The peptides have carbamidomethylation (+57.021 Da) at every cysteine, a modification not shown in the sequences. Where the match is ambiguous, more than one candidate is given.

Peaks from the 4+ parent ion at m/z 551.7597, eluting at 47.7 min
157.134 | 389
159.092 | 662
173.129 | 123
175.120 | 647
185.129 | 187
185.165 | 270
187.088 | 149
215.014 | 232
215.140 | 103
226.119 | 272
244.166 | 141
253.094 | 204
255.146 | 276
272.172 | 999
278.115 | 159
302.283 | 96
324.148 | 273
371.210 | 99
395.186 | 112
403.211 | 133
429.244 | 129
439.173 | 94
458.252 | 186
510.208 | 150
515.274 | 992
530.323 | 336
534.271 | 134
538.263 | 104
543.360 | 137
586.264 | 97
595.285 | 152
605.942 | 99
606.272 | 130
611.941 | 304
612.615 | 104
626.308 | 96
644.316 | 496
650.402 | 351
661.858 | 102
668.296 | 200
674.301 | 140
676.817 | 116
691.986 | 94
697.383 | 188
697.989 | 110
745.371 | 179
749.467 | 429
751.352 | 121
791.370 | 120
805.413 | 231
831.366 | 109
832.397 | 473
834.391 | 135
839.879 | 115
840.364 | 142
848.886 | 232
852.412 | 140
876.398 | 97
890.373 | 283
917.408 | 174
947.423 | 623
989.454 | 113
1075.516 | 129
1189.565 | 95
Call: LAWHDAGTYNKDSTEGWPR - almost certain, 99%
Modifications: none | Explained intensity: 64% | Cleavages seen: 16 of 18 | Protein's organism: Ectocarpus siliculosus
Identified fragments: 272.172 [y2], 515.274 [y4], 159.092 [immonium W], 175.120 [y1], 947.423 [y8], 644.316 [y5], 832.397 [y7], 157.134 [a2], 611.941 [y16^3+], 255.146 [y2-NH3], 324.148 [WH internal], 848.886 [y15^2+], 253.094 [HD internal], 185.129 [b2], 458.252 [y3], 745.371 [y6], 917.408 [y16^2+], 278.115 [YN internal], 595.285 [y10^2+], 510.208 [AWHD internal], 840.364 [y15-NH3^2+], 834.391 [b8-H2O], 1075.516 [y9], 751.352 [b7], 791.370 [y14^2+], 676.817 [y11^2+], 839.879 [y15-H2O^2+], 395.186 [AWH internal], 538.263 [y9^2+], 371.210 [b3], 626.308 [y5-H2O], 1189.565 [y10], 439.173 [WHD internal]

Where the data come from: Sample species: Ectocarpus siliculosus. Sample details: strain: Ec32; material: histones from isolated nuclei; extract: acid-extracted histones, SDS-PAGE gel band, protease digest. Enzymatic digestion was performed using trypsin. The fragmentation method was HCD, and the measurements were made on Q Exactive HF-X.